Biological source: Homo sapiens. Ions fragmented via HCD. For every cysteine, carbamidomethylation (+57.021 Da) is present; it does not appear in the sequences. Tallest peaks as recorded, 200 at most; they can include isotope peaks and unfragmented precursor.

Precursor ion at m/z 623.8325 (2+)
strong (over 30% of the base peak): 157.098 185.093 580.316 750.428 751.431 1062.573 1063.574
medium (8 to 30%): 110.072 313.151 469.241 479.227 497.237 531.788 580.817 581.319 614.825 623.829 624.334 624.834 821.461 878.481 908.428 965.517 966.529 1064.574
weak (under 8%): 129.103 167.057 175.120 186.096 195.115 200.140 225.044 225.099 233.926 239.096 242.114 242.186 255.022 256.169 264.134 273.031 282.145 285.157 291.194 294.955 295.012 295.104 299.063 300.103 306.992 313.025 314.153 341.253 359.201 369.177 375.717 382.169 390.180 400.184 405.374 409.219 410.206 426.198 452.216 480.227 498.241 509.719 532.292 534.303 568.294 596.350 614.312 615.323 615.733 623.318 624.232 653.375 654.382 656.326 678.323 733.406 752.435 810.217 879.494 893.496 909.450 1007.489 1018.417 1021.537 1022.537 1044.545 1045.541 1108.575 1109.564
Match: SPPSGAPGPPAGVR (0.99)
Mods: none; Monoisotopic mass: 1245.6466 Da; From protein: von Willebrand factor C and EGF domain-containing protein (VWCE, Q96DN2); Protein's organism: Homo sapiens
Fragment annotation: y1 +R at 175.12 | y6 at 596.35 | y7 +G at 653.38 | y8 +P at 750.43 | y8^2 at 375.72 | y9 +A at 821.46 | y10 +G at 878.48 | y11 +S at 965.52 | y12 +P at 1062.57 | y12^2 at 531.79 | y13^2 +P at 580.32 | b2 +SP at 185.09 | b3 +P at 282.15 | b4 +S at 369.18 | b5 +G at 426.20 | b6 +A at 497.24 | y8-NH3 at 733.41 | y12-NH3 at 1045.54 | b3-H2O at 264.13 | b6-H2O at 479.23 | a2 at 157.10 | a6 at 469.24 | precursor-H2O^2 at 614.83 | precursor^2 at 623.83 | int. PP at 195.12 | int. PSG at 242.11 | int. PSGA at 313.15 | int. PPSGA at 410.21 | b2 M+1 at 186.10 | int. PSGA M+1 at 314.15 | b6-H2O M+1 at 480.23 | b6 M+1 at 498.24 | y12^2 M+1 at 532.29 | y13^2 M+1 at 580.82 | y13^2 M+2 at 581.32 | precursor-H2O^2 M+1 at 615.32 | precursor^2 M+1 at 624.33 | precursor^2 M+2 at 624.83 | y7 M+1 at 654.38 | y8 M+1 at 751.43 | y8 M+2 at 752.44 | y11 M+1 at 966.53 | y12 M+1 at 1063.57 | y12 M+2 at 1064.57